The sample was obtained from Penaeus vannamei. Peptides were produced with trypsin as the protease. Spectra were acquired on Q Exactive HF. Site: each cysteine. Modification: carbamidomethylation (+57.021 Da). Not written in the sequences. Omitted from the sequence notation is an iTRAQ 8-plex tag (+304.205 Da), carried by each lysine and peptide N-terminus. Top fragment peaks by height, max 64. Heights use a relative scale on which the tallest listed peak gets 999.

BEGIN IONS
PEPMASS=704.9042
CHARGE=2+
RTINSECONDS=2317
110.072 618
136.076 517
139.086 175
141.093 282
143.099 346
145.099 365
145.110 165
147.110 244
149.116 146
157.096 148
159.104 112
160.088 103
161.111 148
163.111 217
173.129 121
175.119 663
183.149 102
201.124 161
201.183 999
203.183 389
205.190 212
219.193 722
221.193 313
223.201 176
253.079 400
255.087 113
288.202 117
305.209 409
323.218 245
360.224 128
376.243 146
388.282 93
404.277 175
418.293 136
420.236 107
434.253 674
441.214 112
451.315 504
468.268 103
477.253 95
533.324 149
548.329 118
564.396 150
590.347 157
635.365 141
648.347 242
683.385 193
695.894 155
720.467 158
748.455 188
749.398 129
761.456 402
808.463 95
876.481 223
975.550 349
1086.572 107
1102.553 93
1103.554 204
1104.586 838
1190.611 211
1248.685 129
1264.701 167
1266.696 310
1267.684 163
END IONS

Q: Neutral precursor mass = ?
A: 1407.794 Da, which is the difference m/z − 1.00728 multiplied by 2.

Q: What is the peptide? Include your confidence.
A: EVDTITASIR (prob. 0.99)

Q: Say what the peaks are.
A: 175.12 y1+ | 288.20 y2+ | 434.25 b1+ | 533.32 b2+ | 648.35 b3+ | 695.89 precursor-H2O++ | 749.40 b4+ | 761.46 y7+ | 876.48 y8+ | 975.55 y9+